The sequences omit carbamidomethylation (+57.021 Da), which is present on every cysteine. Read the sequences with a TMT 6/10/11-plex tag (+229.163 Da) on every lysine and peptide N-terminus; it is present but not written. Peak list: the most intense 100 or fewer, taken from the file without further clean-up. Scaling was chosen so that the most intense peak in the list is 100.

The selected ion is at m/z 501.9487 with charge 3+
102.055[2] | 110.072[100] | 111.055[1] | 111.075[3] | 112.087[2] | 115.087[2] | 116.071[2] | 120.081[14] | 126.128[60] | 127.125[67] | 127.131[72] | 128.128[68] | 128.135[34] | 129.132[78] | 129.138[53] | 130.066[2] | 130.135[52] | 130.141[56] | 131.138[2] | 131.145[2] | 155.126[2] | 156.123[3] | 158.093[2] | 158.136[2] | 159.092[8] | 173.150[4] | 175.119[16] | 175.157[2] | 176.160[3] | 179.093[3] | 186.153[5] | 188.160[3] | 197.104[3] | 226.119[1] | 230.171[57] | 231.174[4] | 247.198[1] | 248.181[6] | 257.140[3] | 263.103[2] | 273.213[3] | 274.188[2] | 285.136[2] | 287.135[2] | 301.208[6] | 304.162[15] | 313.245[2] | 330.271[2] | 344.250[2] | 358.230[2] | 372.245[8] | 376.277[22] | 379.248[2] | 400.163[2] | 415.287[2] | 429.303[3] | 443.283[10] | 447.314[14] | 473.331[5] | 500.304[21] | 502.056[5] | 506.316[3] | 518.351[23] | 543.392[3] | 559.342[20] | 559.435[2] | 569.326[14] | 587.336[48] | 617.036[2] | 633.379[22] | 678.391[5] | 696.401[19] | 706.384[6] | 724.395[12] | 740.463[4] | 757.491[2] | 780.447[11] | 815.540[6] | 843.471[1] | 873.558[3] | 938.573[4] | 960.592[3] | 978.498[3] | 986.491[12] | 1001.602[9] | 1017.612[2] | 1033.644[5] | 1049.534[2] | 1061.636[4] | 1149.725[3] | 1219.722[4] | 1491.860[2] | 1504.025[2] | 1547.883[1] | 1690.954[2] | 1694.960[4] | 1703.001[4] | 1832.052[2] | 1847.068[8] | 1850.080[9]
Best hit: AAAGSHFDAAK
Chance of being right: 0.99
Precursor mass error: -0.3 ppm | Backbone bonds with an ion: 10 of 10 | Protein: Protein phosphatase 1 regulatory subunit 35 (PPP1R35, Q8TAP8) | Location: 118-128
Fragment ions: {"376.277": "y_1", "447.314": "y_2", "518.351": "y_3", "633.379": "y_4", "780.447": "y_5", "301.208": "b_1", "372.245": "b_2", "443.283": "b_3", "500.304": "b_4", "587.336": "b_5", "724.395": "b_6", "986.491": "b_8", "429.303": "y_2-H2O", "569.326": "b_5-H2O", "706.384": "b_6-H2O", "273.213": "a_1", "344.250": "a_2", "415.287": "a_3", "559.342": "a_5", "696.401": "a_6", "257.140": "HF-CO internal", "263.103": "FD internal", "285.136": "HF internal", "287.135": "AAGS internal", "400.163": "HFD internal", "110.072": "Imm-H", "120.081": "Imm-F", "230.171": "cleaved tag", "126.128": "tag reporter", "127.125": "tag reporter", "127.131": "tag reporter", "128.128": "tag reporter", "128.135": "tag reporter", "129.132": "tag reporter", "129.138": "tag reporter", "130.135": "tag reporter", "130.141": "tag reporter", "131.138": "tag reporter", "131.145": "tag reporter", "111.075": "Imm-H M+1", "231.174": "cleaved tag M+1"}

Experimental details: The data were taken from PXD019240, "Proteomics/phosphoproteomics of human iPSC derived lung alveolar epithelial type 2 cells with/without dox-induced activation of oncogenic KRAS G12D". The sample was prepared from Homo sapiens. Conditions of this sample: strain: iPSC line with NKX2-1 GFP and SFTPC tdTomato reporters; material: iPSC-derived alveolar epithelial type 2 cells; genotype: doxycycline-inducible KRAS G12D in AAVS1; extract: whole proteome; tmt mix: doxycycline vs vehicle. The sample was digested using trypsin. Data acquired on Q Exactive HF-X. These are deconvoluted peaks, so an ion of higher charge, the precursor included, can appear at its 1+ m/z.